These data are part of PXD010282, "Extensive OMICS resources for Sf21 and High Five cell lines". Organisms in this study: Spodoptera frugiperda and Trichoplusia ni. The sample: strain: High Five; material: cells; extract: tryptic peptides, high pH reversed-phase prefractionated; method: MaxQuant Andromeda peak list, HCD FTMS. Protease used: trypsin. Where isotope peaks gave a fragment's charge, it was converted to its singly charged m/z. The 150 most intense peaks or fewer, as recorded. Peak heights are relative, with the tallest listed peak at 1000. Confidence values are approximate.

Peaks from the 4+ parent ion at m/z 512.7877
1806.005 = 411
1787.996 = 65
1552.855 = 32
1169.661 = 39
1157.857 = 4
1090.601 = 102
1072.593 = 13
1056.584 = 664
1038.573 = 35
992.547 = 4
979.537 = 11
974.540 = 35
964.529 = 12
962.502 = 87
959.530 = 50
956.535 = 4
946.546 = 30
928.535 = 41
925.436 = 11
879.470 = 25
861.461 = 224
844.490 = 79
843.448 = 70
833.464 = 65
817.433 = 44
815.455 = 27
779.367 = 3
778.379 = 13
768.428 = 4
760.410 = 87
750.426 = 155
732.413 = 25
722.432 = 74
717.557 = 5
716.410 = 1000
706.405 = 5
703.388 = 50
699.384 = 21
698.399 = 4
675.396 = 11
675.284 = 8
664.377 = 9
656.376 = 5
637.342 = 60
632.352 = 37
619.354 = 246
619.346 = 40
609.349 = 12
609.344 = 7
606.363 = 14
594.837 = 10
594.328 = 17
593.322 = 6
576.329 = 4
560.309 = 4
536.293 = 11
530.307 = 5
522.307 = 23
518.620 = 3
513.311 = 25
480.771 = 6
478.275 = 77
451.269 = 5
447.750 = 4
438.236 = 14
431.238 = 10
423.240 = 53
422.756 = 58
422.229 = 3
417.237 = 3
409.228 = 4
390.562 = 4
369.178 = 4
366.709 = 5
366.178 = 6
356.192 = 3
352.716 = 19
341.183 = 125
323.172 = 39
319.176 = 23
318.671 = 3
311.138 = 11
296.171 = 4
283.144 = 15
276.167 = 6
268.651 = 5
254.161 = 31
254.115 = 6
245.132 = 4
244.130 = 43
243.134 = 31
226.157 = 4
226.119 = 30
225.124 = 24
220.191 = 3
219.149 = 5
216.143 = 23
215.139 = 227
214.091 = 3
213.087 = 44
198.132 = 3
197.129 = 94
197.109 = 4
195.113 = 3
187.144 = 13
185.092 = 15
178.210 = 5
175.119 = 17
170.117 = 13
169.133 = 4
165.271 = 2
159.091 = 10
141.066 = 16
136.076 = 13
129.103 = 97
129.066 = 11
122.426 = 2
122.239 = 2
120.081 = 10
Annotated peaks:
- y1 +R, 175.119
- y2 +T, 276.167
- y3 +F, 423.240
- y4 +V, 522.307
- y5 +P, 619.354
- y6 +P, 716.410
- y7^2 +K, 422.756
- y8 +D, 959.530
- y9 +P, 1056.584
- y10 +L, 1169.661
- y10^3, 390.562
- y12^2 +GT, 664.377
- y15 +PGA, 1552.855
- y17 +PR, 1806.005
- b2 +EL, 243.134
- b9, 879.470
- b10 +L, 992.547
- y6-H2O, 698.399
- y6-NH3, 699.384
- y9-H2O, 1038.573
- y10-H2O^2, 576.329
- y17-H2O, 1787.996
- b2-H2O, 225.124
- b4-H2O, 478.275
- b6-H2O, 632.352
- b7-H2O, 703.388
- b8-H2O, 760.410
- b9-H2O, 861.461
- b9-H2O^2, 431.238
- b10-H2O, 974.540
- a2, 215.139
- int. GA, 129.066
- int. PV-CO, 169.133
- int. PD-CO, 185.092
- int. PP, 195.113
- int. PV, 197.129
- int. PD, 213.087
- int. PGA, 226.119
- int. KP, 226.157
- int. DK, 244.130
- int. PR, 254.161
- int. PDK, 341.183
- int. PDKP, 438.236
- int. PRPGAG, 536.293
- imm. F, 120.081
- int. PV isotope, 198.132
- int. PD isotope, 214.091
- a2 isotope, 216.143
- int. DK isotope, 245.132
Putative IDs:
1) ELPRPGAGTLPDKPPVFTR [99%]
Modifications: none
Elemental formula: C93H150N26O26
Theoretical neutral mass: 2047.1215 Da
Explained intensity: 73%
Bond coverage: 13 of 18
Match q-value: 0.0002
Organism: Trichoplusia ni
Precursor neutral mass: 2047.122 Da
Residues whose order the peaks leave open: E1-L2, P3-R4, P5-A7, G8-T9